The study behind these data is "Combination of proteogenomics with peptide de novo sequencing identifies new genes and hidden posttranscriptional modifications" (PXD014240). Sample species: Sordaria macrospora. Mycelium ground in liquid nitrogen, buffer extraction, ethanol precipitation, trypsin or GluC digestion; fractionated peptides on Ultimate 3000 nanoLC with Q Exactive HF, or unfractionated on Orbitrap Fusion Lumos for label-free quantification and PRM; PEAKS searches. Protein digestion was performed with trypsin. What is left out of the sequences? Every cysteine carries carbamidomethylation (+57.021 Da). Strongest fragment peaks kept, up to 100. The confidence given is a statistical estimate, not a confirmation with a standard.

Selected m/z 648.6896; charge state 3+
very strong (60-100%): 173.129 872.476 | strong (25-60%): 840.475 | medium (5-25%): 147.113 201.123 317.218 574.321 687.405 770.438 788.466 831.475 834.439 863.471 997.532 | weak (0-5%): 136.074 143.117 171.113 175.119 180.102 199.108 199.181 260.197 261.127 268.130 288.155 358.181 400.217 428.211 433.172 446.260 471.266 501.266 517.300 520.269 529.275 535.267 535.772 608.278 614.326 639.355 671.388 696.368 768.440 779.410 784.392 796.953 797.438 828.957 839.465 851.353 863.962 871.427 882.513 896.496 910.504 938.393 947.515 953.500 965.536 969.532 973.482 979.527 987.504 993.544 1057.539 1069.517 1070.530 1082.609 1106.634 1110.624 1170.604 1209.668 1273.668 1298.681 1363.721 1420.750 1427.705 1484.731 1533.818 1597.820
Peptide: TVSGGRLPAGTLM[+15.9949]LGAEGIK
Probability: 99%
Other candidates: none
PTMs: oxidation on M13; Precursor error: -2.1 ppm; Intensity explained: 74%; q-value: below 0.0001; Source protein: Serine/threonine-protein phosphatase (SMACR_02648, A0A8S9A841); Position in protein: 478-497; Order not fixed by the main ion series: T1-V2, G4-L7
Peaks accounted for: 143.117 is int(LG-CO), 147.113 is y1, 171.113 is int(LG), 173.129 is a2, 201.123 is b2, 260.197 is y2, 261.127 is int(LM[+15.9949]), 288.155 is b3, 317.218 is y3, 358.181 is int(SGGR), 446.260 is y4, 517.300 is y5, 574.321 is y6, 671.388 is b7, 687.405 is y7, 768.440 is b8, 770.438 is y8-CH4SO, 828.957 is y17²⁺, 834.439 is y8, 839.465 is b9, 840.475 is y18-CH4SO²⁺, 863.471 is y18-H2O²⁺, 863.962 is y18-NH3²⁺, 872.476 is y18²⁺, 896.496 is b10, 947.515 is y9, 979.527 is b11-H2O, 997.532 is b11, 1110.624 is b12, 1273.668 is y13